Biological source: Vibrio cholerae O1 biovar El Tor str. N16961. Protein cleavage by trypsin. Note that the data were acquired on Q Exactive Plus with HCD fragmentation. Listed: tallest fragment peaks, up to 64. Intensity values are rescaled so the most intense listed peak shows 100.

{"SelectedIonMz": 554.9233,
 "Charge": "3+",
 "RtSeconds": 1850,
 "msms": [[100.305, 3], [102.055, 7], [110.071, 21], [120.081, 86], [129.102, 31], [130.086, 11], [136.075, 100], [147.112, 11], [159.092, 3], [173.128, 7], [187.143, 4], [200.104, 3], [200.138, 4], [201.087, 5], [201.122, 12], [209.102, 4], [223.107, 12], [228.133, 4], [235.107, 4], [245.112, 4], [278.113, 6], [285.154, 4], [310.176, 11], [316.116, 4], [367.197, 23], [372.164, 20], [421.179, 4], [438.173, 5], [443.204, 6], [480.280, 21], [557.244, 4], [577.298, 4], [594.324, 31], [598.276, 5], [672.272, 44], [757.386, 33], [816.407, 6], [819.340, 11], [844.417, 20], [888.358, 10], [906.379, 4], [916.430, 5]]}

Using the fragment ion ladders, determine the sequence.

In neutral form, the 3+ precursor at m/z 554.9233 has a mass of 1661.748 Da.

Reading the y ions from the C-terminus, with water plus a proton (19.018) as the start:
y1 147.112: +128.094 = K
y2 310.176: +163.064 = Y
y3 367.197: +57.021 = G
y4 480.280: +113.083 = L/I
y5 594.324: +114.044 = N
y6 757.386: +163.062 = Y
y7 844.417: +87.031 = S
From the final y ion to the full peptide (MH+): 818.34 = an unresolved gap

The b-ion series, read from the N-terminus, with a start of 1.007 (one proton):
b2 235.107: +234.100 = a mass that would fit A + Y, or F + S, or H + P
b3 372.164: +137.057 = H
b4 443.204: +71.040 = A
b? 557.244: +114.040 = a gap consistent with N, or G + G
b? 672.272: +115.028 = D
b? 819.340: +147.068 = F
b? 906.379: +87.039 = S

These singly charged ions give only part of the sequence: {234.100}HA{114.040}DFSYNLGYK. L is written for L/I.

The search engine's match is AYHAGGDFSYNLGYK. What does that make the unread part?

The gap of 234.100 is AY, calculated 234.100.
The gap of 114.040 is GG, calculated 114.043.
The peptide's calculated mass is 1661.747 Da.

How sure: 99%
Peak identities: Imm-H 110.071; Imm-F 120.081; y(1)-18 129.102; y(1)-17 130.086; Imm-Y 136.075; y(1) 147.112; int(NL-28) 200.138; int(HA) 209.102; int(NL) 228.133; b(2) 235.107; int(YN) 278.113; int(NLG) 285.154; y(2) 310.176; y(3) 367.197; b(3) 372.164; b(4) 443.204; y(4) 480.280; b(6) 557.244; y(5)-17 577.298; y(5) 594.324; b(7) 672.272; y(6) 757.386; b(8) 819.340; y(7) 844.417; b(9)-18 888.358; b(9) 906.379